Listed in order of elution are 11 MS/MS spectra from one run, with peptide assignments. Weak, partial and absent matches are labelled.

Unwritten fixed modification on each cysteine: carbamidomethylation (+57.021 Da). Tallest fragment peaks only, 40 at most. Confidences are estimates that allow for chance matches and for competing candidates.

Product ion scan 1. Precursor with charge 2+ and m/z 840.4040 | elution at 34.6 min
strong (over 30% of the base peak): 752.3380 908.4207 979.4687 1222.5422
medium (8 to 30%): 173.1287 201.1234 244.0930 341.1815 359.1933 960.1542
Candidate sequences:
1) TVSAVNEAGVTTCNTR (good)
Precursor mass error: -0.6 ppm | Matched intensity: 96% | From protein: Myotilin (Myot, Q9JIF9) | Residues: 420-435 | Measured neutral mass: 1678.793 Da | Order not fixed by the main ion series: T1-V2, S3-A4, N6-E7, G9-V10, T11-R16
Assigned peaks: 173.1287: a_2+; 201.1234: b_2+; 244.0930: NE internal; 341.1815: b_4-H2O+; 359.1933: b_4+; 752.3380: y_6+; 908.4207: y_8+; 979.4687: y_9+; 1222.5422: y_11+

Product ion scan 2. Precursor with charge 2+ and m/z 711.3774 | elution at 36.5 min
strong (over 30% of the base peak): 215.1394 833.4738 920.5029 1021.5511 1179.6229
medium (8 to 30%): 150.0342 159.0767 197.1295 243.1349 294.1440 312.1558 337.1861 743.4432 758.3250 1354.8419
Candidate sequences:
1) ELSATSSTQK(fo)ITK (speculative)
2) ELSATSSTQKITK(fo) (speculative)
These differ only in where the modification sits.
Measured neutral mass: 1420.740 Da
Assigned peaks for the leading candidate: 159.0767: SA internal; 215.1394: a_2+; 243.1349: b_2+; 312.1558: b_3-H2O+; 833.4738: y_7+; 920.5029: y_8+; 1021.5511: y_9+; 1179.6229: y_11+

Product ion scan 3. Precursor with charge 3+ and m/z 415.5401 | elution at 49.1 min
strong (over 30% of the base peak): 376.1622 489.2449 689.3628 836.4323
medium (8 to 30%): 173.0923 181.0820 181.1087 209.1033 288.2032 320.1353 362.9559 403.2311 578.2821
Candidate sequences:
1) AEAHFSLVHYA (good)
Precursor mass error: -0.1 ppm | Matched intensity: 63% | Measured neutral mass: 1243.598 Da | Order not fixed by the main ion series: A1-H4, S6-L7, V8-Y10
Assigned peaks: 173.0923: a_2+; 181.1087: AH-CO internal; 209.1033: AH internal; 489.2449: y_4+; 578.2821: b_10++; 689.3628: y_6+; 836.4323: y_7+

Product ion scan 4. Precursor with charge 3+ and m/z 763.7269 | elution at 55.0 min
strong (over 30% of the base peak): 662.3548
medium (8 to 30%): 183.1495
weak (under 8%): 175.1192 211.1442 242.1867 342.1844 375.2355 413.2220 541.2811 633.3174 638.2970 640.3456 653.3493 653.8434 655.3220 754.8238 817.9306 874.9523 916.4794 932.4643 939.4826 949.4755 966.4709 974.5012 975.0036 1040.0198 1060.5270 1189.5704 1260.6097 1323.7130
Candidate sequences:
1) PIMAQNPVDPPGRPEVTDVTR (good)
Precursor mass error: +0.2 ppm | Matched intensity: 87% | From protein: Titin (Ttn, A2ASS6) | Residues: 30721-30741 | Measured neutral mass: 2288.159 Da | Order not fixed by the main ion series: P1-I2, P7-D9, P10-R13, P14-D18, V19-T20
Assigned peaks: 175.1192: y_1+; 183.1495: a_2+; 211.1442: b_2+; 342.1844: b_3+; 375.2355: y_3+; 413.2220: b_4+; 541.2811: b_5+; 638.2970: b_6-NH3+; 653.3493: y_12-H2O++; 653.8434: y_12-NH3++; 655.3220: b_6+; 662.3548: y_12++; 817.9306: y_15++; 874.9523: y_16++; 916.4794: y_8+; 966.4709: b_9+; 974.5012: y_18++; 975.0036: y_18++ 13C; 1040.0198: y_19++; 1323.7130: y_12+

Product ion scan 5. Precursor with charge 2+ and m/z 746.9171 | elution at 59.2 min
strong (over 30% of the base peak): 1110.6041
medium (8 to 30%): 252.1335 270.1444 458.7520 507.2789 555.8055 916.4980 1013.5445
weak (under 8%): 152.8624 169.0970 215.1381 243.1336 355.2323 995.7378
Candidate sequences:
1) PATLPPPAQVQAFR (good)
Precursor mass error: -0.1 ppm | Matched intensity: 90% | From protein: Myomesin-3 (Myom3, A2ABU4) | Residues: 600-613 | Measured neutral mass: 1491.820 Da | Order not fixed by the main ion series: P1-A2, P7-R14
Assigned peaks: 169.0970: b_2+; 215.1381: TL internal; 252.1335: b_3-H2O+; 270.1444: b_3+; 458.7520: y_8++; 507.2789: y_9++; 555.8055: y_10++; 916.4980: y_8+; 1013.5445: y_9+; 1110.6041: y_10+

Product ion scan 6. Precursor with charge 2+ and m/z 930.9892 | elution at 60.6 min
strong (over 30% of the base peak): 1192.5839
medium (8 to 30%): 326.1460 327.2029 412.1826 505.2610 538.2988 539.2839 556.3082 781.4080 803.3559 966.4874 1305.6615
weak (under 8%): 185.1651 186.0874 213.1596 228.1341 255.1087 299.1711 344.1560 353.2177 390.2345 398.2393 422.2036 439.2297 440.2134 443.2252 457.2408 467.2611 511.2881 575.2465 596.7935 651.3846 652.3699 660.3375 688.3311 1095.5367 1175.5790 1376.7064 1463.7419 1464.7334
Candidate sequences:
1) VLNASAIPEGQYIDSK(fo)K (good)
Precursor mass error: +0.5 ppm | Matched intensity: 79% | From protein: Myosin-2 (Myh2, G3UW82) | Residues: 731-747 | Measured neutral mass: 1859.964 Da | Order not fixed by the main ion series: V1-L2, G10-Q11, Y12-I13, S15-K17
Assigned peaks: 185.1651: a_2+; 186.0874: NA internal; 213.1596: b_2+; 228.1341: LN internal; 299.1711: LNA internal; 327.2029: b_3+; 344.1560: NASA internal; 390.2345: y_3+; 398.2393: b_4+; 412.1826: PEGQ internal; 467.2611: b_5-H2O+; 505.2610: y_4+; 538.2988: b_6-H2O+; 539.2839: b_6-NH3+; 556.3082: b_6+; 575.2465: PEGQY internal; 596.7935: y_10++; 651.3846: b_7-H2O+; 652.3699: b_7-NH3+; 688.3311: PEGQYI internal; 781.4080: y_6+; 966.4874: y_8+; 1095.5367: y_9+; 1192.5839: y_10+; 1305.6615: y_11+; 1376.7064: y_12+; 1463.7419: y_13+

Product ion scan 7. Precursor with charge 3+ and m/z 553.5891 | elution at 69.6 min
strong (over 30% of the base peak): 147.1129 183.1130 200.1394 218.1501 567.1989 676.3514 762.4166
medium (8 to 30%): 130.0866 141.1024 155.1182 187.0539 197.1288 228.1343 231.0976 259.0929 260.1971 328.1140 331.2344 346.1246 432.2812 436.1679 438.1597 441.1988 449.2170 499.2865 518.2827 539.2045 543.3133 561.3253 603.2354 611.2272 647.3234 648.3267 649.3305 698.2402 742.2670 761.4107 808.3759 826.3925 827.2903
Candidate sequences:
1) NLTEEMAGLDETIAK and an aluminium ion in place of three protons (+23.958 Da), position not fixed by the fragments (good)
Measured neutral mass: 1657.745 Da
Assigned peaks: 130.0866: y_1-NH3+; 147.1129: y_1+; 200.1394: a_2+; 218.1501: y_2+; 228.1343: b_2+; 231.0976: ET internal; 328.1140: DET-H2O internal; 331.2344: y_3+; 346.1246: DET internal; 432.2812: y_4+; 543.3133: y_5-H2O+; 561.3253: y_5+; 611.2272: b_5+; 676.3514: y_6+; 742.2670: b_6+

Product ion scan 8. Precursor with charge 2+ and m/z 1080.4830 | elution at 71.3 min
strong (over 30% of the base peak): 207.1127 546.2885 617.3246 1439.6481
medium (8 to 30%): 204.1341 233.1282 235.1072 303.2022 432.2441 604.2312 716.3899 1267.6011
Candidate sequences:
1) SFNSADVGDYECVVANEVGK (good)
Precursor mass error: +1.7 ppm | Matched intensity: 97% | From protein: Titin (Ttn, A2ASS6) | Residues: 4780-4799 | Measured neutral mass: 2158.951 Da | Order not fixed by the main ion series: S1-F2, N3-V7, G8-D9, Y10-V13, G19-K20
Assigned peaks: 204.1341: y_2+; 207.1127: a_2+; 235.1072: b_2+; 303.2022: y_3+; 432.2441: y_4+; 546.2885: y_5+; 604.2312: b_6-H2O+; 617.3246: y_6+; 716.3899: y_7+; 1267.6011: y_11+; 1439.6481: y_13+

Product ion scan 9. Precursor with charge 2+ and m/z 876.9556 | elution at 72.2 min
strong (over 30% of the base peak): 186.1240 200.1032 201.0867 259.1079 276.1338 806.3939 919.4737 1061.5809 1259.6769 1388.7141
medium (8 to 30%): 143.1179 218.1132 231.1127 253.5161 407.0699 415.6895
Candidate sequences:
1) NVNAGGHK(fo)LGLGLEFQA (speculative)
2) (fo)-NVNAGGHKLGLGLEFQA (speculative)
These differ only in where the modification sits.
Measured neutral mass: 1751.897 Da
Assigned peaks for the leading candidate: 186.1240: a_2+; 200.1032: y_2-H2O+; 201.0867: y_2-NH3+; 218.1132: y_2+; 276.1338: FQ internal; 806.3939: b_8+; 919.4737: b_9+; 1259.6769: b_13+; 1388.7141: b_14+

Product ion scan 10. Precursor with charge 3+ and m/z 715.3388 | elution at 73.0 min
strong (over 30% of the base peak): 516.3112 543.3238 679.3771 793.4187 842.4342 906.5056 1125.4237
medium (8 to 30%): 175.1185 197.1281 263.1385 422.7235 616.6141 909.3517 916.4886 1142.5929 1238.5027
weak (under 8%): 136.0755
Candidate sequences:
1) WGHPDSDGGSEIINYIVER (good)
Precursor mass error: -1.2 ppm | Matched intensity: 63% | From protein: Titin (Ttn, A2ASS6) | Residues: 23464-23482 | Measured neutral mass: 2142.995 Da | Order not fixed by the main ion series: W1-G9, S10-E11, I16-E18
Assigned peaks: 136.0755: imm Y; 175.1185: y_1+; 516.3112: y_4+; 679.3771: y_5+; 793.4187: y_6+; 906.5056: y_7+; 909.3517: b_9+; 1125.4237: b_11+; 1238.5027: b_12+

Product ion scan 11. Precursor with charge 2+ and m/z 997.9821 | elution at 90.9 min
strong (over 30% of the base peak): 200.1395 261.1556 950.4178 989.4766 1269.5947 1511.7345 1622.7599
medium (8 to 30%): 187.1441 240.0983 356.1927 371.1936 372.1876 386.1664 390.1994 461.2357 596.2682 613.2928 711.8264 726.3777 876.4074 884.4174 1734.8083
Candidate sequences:
1) NLQQEISDLTEQIAEGGK with a sodium ion in place of a proton (+21.982 Da) (unlocalised) (good)
Measured neutral mass: 1993.950 Da
Assigned peaks: 200.1395: a_2+; 261.1556: y_3+; 356.1927: b_3+; 371.1936: QEI internal; 372.1876: y_4-H2O+; 386.1664: QQE internal; 390.1994: y_4+; 461.2357: y_5+; 596.2682: b_5-NH3+; 613.2928: b_5+; 726.3777: b_6+; 884.4174: y_16++; 950.4178: b_8+; 989.4766: p-NH3++; 1269.5947: y_12+; 1622.7599: y_15-NH3+; 1734.8083: b_15+

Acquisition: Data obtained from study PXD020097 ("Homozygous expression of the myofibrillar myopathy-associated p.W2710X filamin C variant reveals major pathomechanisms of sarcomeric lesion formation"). Derived from Mus musculus. Conditions of this sample: material: soleus muscle fiber sarcoplasm, laser-microdissected; extract: tryptic digest. Peptides were generated by digestion with trypsin. Instrument for these spectra: Q Exactive.